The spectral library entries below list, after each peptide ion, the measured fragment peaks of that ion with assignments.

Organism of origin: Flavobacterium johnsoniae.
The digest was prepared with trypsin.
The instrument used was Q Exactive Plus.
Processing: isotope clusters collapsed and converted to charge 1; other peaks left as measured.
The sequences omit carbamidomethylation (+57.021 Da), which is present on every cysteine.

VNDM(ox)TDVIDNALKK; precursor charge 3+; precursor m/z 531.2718
[688.398 999] y6
[801.483 801] y7
[129.102 593] y1-H2O
[791.429 573]
[120.081 439]
[147.112 422] y1
[900.552 357] y8
[1015.578 342] y9
[136.075 291]
[288.203 270]
[275.208 256] y2
[169.097 227]
[130.086 206] y1-NH3
[230.077 202] ND internal
[175.119 202]
[747.373 187] y13^2+i
[279.134 175]
[573.370 161] y5
[426.666 144]
[197.092 140] b2-NH3
[186.087 139] NA internal
[110.071 136]
[301.114 134] DNA internal
[746.865 112] y13^2
[1117.607 111]
[414.198 105] IDNA internal
[173.128 105]
[1240.543 100]
[557.294 98]
[1116.622 97] y10
[479.139 95]
[598.278 91]
[214.116 91] b2
[1016.544 89]
[157.133 85]
[201.123 81]
[182.045 81]
[418.157 80]
[364.117 74] DM(ox)T internal
[187.145 70]
Reliability: firm, 99%

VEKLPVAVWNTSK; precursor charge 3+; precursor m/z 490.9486
[635.316 999] y5
[811.478 657]
[805.422 477] y7
[129.102 448] y1-H2O
[734.379 407] y6
[420.993 362]
[419.995 354]
[449.235 300] y4
[136.075 268]
[120.081 261]
[147.113 255] y1
[638.422 231]
[714.422 230]
[143.118 211]
[159.092 206] y3-H2O^2
[335.192 175] y3
[270.181 170] VAV internal
[1001.535 157] y9
[402.982 153]
[418.993 148]
[737.458 145] b7
[470.299 133] b4
[169.134 127]
[201.123 126] a2
[452.282 122] b4-H2O
[226.119 113]
[624.373 111]
[473.285 109]
[175.118 109]
[240.133 101]
[402.176 100] WNT internal
[401.984 100]
[586.366 100]
[115.087 97]
[215.139 89]
[130.086 87] y1-NH3
[355.234 87]
[618.296 85] y5-NH3
[301.130 75] WN internal
[454.269 74]
Reliability: firm, 99%

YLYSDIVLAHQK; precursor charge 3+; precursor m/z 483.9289
[136.076 999] imm Y
[249.159 405] a2
[371.192 280]
[200.139 252]
[596.350 210] y5
[695.415 155] y6
[738.399 153]
[353.180 133]
[120.081 127]
[366.128 107] YSD internal
[412.229 104] y3
[147.113 99] y1
[129.102 97] y1-H2O
[277.154 96] b2
[575.337 90]
[234.144 84]
[456.282 58]
[923.525 58] y8
[343.197 58]
[349.171 55]
[272.124 55]
[659.400 55]
[258.145 54] y2-NH3
[223.107 54]
[130.086 53] y1-NH3
[228.134 51]
[257.160 50] y2-H2O
[1173.622 50] y10
[462.255 49]
[110.071 46] imm H
[201.123 44]
[201.087 34]
[415.216 33] SDIV internal
[283.143 33]
[254.113 32]
[183.113 32]
[1010.552 30] y9
[288.203 30]
[275.170 29] y2
[466.252 27]
Reliability: firm, 99%